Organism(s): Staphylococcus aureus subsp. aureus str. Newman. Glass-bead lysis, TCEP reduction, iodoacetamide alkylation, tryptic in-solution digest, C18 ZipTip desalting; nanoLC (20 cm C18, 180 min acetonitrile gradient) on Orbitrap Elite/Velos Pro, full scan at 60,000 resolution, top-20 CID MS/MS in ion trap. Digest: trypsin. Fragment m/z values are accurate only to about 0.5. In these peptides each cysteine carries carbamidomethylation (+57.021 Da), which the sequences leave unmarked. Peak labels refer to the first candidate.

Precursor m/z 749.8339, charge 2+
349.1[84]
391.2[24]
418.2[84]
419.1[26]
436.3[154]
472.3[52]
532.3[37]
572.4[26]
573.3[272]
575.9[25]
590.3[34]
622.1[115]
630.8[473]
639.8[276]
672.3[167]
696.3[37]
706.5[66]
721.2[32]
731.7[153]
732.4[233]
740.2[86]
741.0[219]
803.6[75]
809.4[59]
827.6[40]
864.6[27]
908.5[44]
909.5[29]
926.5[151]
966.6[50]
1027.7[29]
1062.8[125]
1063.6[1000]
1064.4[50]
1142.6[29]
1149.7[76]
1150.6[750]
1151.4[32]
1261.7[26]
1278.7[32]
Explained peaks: 472.3 y4, 573.3 y5, 672.3 y6, 803.6 y7, 966.6 y8, 1063.6 y9, 532.3 y9^2+, 1150.6 y10, 575.9 y10^2+, 1278.7 y11, 639.8 y11^2+, 349.1 b3, 436.3 b4, 696.3 b6, 827.6 b7, 926.5 b8, 1027.7 b9, 1142.6 b10, 1261.7 y11-NH3, 630.8 y11-H2O^2+, 418.2 b4-H2O, 809.4 b7-H2O, 908.5 b8-H2O, 741.0 prec-H2O^2+, 1064.4 y9 13C
Rank 1: GYQSPYMVTDSDK(+8) (secure, 99%)
Mods: a heavy SILAC label on K13
Backbone bonds with an ion: 9 of 12
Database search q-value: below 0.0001
Protein: Chaperonin GroEL (groEL, A6QIM7)
Taxon: Staphylococcus aureus
Measured neutral mass: 1497.653 Da
Order taken from the database: G1-Y2, S11-K13